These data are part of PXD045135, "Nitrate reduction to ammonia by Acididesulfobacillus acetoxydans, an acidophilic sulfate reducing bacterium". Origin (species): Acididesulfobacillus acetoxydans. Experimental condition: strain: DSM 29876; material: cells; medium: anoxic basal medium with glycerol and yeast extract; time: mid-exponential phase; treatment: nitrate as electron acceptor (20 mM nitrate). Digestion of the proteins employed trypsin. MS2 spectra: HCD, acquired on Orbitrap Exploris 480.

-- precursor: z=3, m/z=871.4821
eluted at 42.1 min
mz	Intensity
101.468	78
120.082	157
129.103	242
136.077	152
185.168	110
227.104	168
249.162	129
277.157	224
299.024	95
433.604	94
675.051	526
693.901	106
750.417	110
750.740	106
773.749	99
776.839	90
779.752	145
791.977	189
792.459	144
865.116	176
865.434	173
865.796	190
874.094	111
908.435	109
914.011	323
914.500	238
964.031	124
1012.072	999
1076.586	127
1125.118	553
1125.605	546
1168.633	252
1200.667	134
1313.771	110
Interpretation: IYSPEPVEDTDVLIVGERIAALGR [fairly confident]
PTMs: none
Chemical formula: C116H190N30O38
Precursor mass error: +14.8 ppm
Bond coverage: 6 of 23
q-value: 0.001
Organism: Acididesulfobacillus acetoxydans
Stretches of unproven order: I1-Y2, P6-V7, E8-D9, T10-R24
Ions assigned:
791.977,y15(2+)
914.011,y17(2+)
1012.072,y19(2+)
1076.586,y20(2+)
1125.118,y21(2+)
750.417,y21(3+)
1168.633,y22(2+)
277.157,b2
1125.605,b21-H2O(2+)
249.162,a2
865.796,prec-NH3(3+)
227.104,internal PE
136.077,imm. Y